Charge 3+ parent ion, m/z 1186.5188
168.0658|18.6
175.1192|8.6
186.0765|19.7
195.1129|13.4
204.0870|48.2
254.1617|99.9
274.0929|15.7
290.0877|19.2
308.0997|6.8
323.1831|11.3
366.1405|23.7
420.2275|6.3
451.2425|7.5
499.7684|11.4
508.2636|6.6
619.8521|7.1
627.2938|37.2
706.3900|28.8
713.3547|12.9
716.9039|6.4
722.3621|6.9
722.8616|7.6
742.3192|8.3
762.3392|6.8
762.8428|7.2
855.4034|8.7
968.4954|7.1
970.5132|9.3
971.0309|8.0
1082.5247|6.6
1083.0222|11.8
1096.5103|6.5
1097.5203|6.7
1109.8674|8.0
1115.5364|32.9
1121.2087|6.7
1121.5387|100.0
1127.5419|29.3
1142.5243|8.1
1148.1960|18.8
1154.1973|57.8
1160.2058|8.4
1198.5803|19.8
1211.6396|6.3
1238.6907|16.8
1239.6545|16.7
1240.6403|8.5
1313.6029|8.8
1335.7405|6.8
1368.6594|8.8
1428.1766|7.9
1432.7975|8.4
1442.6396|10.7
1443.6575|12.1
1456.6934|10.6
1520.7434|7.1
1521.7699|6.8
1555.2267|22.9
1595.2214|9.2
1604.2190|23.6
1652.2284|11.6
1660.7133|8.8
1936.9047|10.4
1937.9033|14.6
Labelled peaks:
| m/z | ion |
|---|---|
| 175.1192 | y1 |
| 254.1617 | b2 |
| 323.1831 | b3-H3PO4 |
| 451.2425 | b4-H3PO4 |
| 508.2636 | b5-H3PO4 |
| 627.2938 | y5 |
| 742.3192 | y6 |
| 762.3392 | b14-H3PO4^2 |
| 762.8428 | b14-H3PO4^2 13C |
| 855.4034 | y7 |
| 968.4954 | y8 |
| 1096.5103 | b10-H3PO4 |
| 1097.5203 | b10-H3PO4 13C |
| 1198.5803 | y10 |
| 1313.6029 | y11 |
| 1442.6396 | y12 |
| 1443.6575 | y12 13C |
| 1652.2284 | y29-H3PO4^2 |
| 1936.9047 | y16 |
| 1937.9033 | y16 13C |
Peptide candidates:
#1 RPS(+79.97)QGPPARS(+79.97)PSQDFSFIEDTEILDSAMYR (80%)
#2 RPS(+79.97)QGPPARSPS(+79.97)QDFSFIEDTEILDSAMYR (10%)
#3 RPS(+79.97)QGPPARSPSQDFS(+79.97)FIEDTEILDSAMYR (5%)
The peaks do not settle the modification site.
Precursor neutral mass: 3556.535 Da

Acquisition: The study covers Saccharomyces cerevisiae and Homo sapiens. Experimental condition: extract: phosphopeptides (Fe(III)-IMAC enrichment). The peptides were measured on Orbitrap Fusion Lumos.